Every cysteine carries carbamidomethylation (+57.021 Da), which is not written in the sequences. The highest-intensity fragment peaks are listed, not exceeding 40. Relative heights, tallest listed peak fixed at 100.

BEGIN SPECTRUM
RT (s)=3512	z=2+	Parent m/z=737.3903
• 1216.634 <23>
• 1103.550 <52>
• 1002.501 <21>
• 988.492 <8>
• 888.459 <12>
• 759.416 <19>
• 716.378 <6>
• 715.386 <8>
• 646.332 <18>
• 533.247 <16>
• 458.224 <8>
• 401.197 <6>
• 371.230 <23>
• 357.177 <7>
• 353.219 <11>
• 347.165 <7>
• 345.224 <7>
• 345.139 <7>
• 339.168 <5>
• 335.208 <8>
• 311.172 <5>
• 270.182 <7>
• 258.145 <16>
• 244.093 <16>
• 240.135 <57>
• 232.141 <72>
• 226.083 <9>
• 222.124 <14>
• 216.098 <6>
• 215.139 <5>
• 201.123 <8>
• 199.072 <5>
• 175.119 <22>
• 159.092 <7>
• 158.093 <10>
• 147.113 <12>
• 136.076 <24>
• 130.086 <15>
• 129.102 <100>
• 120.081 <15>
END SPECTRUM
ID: EKITNELIWDGR (high, 99%)
Mods: none
Mass error: +2.5 ppm
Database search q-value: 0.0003
From protein: OmpA family protein (TDE_2028, Q73L37)
Location: 1157-1168
Taxon: Treponema denticola
Matched peaks: 158.093 y1-NH3, 159.092 imm. W, 175.119 y1, 215.139 internal IT, 216.098 internal TN, 232.141 y2, 240.135 b2-H2O, 258.145 b2, 345.139 internal TNE, 347.165 y3, 353.219 b3-H2O, 371.230 b3, 458.224 internal ITNE, 533.247 y4, 646.332 y5, 759.416 y6, 888.459 y7, 1002.501 y8, 1103.550 y9, 1216.634 y10
Probable co-eluting peptide: ENLQSWAANNGLR/2 at m/z 736.87, with 244.093 b2, 345.224 y3, 357.177 b3, 715.386 y7, 988.492 y9

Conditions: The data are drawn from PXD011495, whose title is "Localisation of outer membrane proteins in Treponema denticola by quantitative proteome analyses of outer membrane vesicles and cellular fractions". Sample origin: Treponema denticola ATCC 35405. Sample details: strain: ATCC 35405. The protease used was trypsin. Instrument: Q Exactive, HCD.